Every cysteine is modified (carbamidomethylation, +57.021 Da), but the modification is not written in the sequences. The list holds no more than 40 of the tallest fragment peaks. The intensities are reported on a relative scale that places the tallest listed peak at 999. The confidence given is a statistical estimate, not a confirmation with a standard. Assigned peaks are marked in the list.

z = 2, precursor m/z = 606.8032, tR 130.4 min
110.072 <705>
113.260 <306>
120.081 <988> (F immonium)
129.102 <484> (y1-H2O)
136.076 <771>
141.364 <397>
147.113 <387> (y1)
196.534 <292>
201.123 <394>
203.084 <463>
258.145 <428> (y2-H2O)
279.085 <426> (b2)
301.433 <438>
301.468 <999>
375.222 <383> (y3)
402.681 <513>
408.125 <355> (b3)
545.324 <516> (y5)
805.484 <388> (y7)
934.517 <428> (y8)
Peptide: M[Oxidation]MELFGLVEK
Probability correct: 0.75
Other candidates: MM[Oxidation]ELFGLVEK (0.25)
The doubt is over which residue is modified.
Observed mass: 1211.592 Da

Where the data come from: The specimen is from Sus scrofa domesticus. Cleaved with trypsin. Which instrument and fragmentation? Q Exactive HF and HCD.